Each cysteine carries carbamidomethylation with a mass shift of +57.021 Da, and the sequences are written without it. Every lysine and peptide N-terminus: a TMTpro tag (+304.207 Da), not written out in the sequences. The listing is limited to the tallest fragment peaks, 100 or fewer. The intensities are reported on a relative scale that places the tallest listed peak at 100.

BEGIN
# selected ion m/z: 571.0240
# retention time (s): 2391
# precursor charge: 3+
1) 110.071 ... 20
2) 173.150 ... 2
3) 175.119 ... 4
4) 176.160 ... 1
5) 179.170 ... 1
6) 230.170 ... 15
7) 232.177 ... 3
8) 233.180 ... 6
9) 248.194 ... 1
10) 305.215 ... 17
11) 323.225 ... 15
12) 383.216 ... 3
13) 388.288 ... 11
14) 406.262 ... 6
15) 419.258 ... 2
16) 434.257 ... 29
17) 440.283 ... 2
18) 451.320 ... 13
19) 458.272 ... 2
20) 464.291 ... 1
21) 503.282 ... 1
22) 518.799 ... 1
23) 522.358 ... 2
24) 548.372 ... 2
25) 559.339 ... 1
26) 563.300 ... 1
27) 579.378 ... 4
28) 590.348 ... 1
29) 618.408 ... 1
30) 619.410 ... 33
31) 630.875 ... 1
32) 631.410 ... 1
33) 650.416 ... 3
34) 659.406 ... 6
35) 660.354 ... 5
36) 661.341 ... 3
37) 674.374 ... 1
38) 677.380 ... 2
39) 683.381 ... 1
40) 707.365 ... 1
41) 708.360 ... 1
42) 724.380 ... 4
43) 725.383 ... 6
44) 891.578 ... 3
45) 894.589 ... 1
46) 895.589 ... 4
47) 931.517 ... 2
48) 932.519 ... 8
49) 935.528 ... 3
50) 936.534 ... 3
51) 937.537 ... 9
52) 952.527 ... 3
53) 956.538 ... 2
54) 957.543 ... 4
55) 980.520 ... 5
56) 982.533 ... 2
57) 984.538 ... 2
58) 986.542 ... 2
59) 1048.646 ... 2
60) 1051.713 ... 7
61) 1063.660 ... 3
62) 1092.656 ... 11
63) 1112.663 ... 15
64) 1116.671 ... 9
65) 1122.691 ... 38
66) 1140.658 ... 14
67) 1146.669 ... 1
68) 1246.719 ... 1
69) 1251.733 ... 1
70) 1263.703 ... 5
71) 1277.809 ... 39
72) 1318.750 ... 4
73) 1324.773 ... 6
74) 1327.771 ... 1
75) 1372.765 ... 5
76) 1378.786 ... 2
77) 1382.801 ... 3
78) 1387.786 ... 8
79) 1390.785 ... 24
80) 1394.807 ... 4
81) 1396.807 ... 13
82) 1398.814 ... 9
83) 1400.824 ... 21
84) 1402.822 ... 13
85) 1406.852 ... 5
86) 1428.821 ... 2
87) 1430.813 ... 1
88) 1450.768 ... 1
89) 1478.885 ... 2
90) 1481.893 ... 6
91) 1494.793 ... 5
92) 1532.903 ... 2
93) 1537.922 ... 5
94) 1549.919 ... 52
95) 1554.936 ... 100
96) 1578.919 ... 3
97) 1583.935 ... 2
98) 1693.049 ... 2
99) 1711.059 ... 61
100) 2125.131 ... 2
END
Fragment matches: y1 +K at 451.320, y2 +A at 522.358, y3 +P at 619.410, y4 +K at 1051.713, y6 +PE at 1277.809, b1 +E at 434.257, b3 +PE at 660.354, b4 +K at 1092.656, b6++ +PA at 630.875, a1 at 406.262, precursor at 1711.059, intact tag at 305.215
Best match: EPEKPAK
ID confidence: 99%
PTMs: only the fixed ones | Explained intensity: 28% | Bonds covered: 5 of 6 | Protein match: Small ArfGAP 1 (Smap1, A0ABK0L9X6) | Stretches of unproven order: P2-E3

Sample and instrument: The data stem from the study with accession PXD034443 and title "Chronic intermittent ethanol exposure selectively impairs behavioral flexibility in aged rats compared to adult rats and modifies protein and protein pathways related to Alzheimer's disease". Species: Rattus norvegicus. Sample conditions: material: hippocampus; time: young adult (8 weeks old at start); tmt mix: ethanol gavage and water gavage rats; fraction: 3. Protease: trypsin. Acquisition was done on Q Exactive HF.